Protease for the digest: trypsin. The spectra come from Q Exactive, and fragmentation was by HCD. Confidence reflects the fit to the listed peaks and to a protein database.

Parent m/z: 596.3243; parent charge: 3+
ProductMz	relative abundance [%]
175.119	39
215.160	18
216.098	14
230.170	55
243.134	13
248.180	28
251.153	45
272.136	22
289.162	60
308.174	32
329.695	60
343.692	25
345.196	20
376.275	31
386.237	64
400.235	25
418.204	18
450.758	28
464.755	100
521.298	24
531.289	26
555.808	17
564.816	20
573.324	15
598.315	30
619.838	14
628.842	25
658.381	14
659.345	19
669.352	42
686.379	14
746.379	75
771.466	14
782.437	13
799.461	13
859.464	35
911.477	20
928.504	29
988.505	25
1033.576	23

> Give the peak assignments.
y1 175.119, y2 289.162, y3 418.204, y4 531.289, y5 659.345, y6 746.379, y7 859.464, y8 988.505, b2²⁺ 251.153, b3²⁺ 308.174, b4 686.379, b4²⁺ 343.692, b5 799.461, b5²⁺ 400.235, b6 928.504, b6²⁺ 464.755, b7²⁺ 521.298, b8²⁺ 564.816, b9²⁺ 628.842, y2-NH3 272.136, b3-NH3 598.315, b4-NH3 669.352, b5-NH3 782.437, b6-NH3 911.477, b8-H2O²⁺ 555.808, b9-H2O²⁺ 619.838, a4 658.381, a5 771.466, internal SQ 216.098, internal LE 243.134, intact tag 230.170

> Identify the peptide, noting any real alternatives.
(+229.16)-RDNALELSQLENR, 99%

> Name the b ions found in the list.
b2, b3, b4, b5, b6, b7, b8 and b9.

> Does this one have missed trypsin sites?
n = 1; after R1.

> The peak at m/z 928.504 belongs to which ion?
That peak, m/z 928.504, is b6: the first 6 residues (RDNALE), charge 1+.